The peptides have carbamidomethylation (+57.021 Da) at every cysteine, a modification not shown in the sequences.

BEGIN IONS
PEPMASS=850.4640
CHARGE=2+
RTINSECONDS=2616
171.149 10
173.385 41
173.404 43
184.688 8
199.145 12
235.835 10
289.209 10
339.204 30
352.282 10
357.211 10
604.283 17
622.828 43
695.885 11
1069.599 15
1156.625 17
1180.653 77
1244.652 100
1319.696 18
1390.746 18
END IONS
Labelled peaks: y5 604.283, y11 1244.652, y11++ 622.828, b2 +VV 199.145, b4 +AS 357.211, y11-CH4SO 1180.653, b4-H2O 339.204, a2 171.149
Candidate sequences: {"VVASVPM(ox)GLLIGGEWR": 0.90}
Mods: oxidation on M7
Elemental formula: C77H126N20O21S
Theoretical neutral mass: 1698.9127 Da
Precursor mass error: +0.4 ppm
Intensity explained: 60%
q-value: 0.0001
Protein match: Succinate-semialdehyde dehydrogenase [NADP(+)] GabD (gabD2, A0A0D8FTL2)
Residues the ladder does not order: A3-S4, P6-I11, G12-R16

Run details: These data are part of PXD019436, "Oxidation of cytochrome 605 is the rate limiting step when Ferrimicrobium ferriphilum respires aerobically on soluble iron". In terms of species, the sample is from Ferrimicrobium acidiphilum DSM 19497. Conditions of this sample: run type: fraction series; strain: DSM 19497; material: cells; fraction: basic reverse phase fraction 02. Digestion protease: trypsin. Mass spectrometer Orbitrap Fusion, fragmentation HCD.